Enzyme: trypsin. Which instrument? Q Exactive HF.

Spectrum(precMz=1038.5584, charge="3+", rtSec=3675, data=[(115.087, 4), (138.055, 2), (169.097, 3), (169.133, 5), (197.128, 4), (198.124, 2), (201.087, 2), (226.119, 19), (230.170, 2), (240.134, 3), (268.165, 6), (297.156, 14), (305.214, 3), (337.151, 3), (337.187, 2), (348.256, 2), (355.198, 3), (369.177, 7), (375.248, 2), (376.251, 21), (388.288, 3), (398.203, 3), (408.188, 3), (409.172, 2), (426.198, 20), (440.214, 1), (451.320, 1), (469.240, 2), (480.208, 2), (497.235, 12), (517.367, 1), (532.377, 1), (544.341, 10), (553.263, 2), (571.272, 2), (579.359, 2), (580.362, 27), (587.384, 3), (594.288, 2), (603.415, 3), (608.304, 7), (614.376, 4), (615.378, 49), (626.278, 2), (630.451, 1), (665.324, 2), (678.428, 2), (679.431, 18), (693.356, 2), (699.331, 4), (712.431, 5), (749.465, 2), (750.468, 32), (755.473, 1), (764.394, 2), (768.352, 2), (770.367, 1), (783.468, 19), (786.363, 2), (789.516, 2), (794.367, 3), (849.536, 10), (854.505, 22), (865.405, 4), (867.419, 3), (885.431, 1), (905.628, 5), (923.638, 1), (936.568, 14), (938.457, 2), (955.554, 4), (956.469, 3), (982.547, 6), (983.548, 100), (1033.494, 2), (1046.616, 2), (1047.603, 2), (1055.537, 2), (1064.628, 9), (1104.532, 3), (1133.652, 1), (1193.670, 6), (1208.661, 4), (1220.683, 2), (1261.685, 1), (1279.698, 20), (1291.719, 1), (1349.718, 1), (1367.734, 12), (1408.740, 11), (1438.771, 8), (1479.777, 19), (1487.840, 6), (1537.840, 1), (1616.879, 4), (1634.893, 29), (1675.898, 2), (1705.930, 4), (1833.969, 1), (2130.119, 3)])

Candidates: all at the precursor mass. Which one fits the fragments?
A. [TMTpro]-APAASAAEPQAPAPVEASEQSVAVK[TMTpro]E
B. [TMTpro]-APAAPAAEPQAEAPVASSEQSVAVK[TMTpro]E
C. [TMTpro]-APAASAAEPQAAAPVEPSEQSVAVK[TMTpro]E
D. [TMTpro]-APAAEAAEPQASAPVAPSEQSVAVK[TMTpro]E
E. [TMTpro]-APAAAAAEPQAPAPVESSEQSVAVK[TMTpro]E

B, i.e. [TMTpro]-APAAPAAEPQAEAPVASSEQSVAVK[TMTpro]E.

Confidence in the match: secure
Peaks accounted for:
mz,ion
169.097,internal PA
169.133,internal PV-CO
197.128,internal PV
198.124,internal PQ-CO
201.087,internal AE
226.119,internal PQ
240.134,internal PAA
268.165,internal APV
297.156,internal PQA
305.214,tag ion
337.187,internal PAAP
348.256,a1
355.198,internal PVAS
369.177,internal PAAE
376.251,b1
426.198,internal AEPQ
497.235,internal PQAEA
532.377,internal VK[TMTpro]
544.341,b3
571.272,internal PVASSE
580.362,y2
587.384,a4
594.288,internal PAAEPQ
603.415,internal AVK[TMTpro]
615.378,b4
679.431,y3
712.431,b5
750.468,y4
755.473,a6
783.468,b6
849.536,y5
854.505,b7
936.568,y6
955.554,a8
983.548,b8
1046.616,y7-H2O
1047.603,y7-NH3
1064.628,y7
1193.670,y8
1208.661,b10
1261.685,b11-H2O
1279.698,b11
1349.718,y10-H2O
1367.734,y10
1408.740,b12
1438.771,y11
1479.777,b13
1537.840,y12
1616.879,y13-H2O
1634.893,y13
1675.898,b15
1705.930,y14
1833.969,b17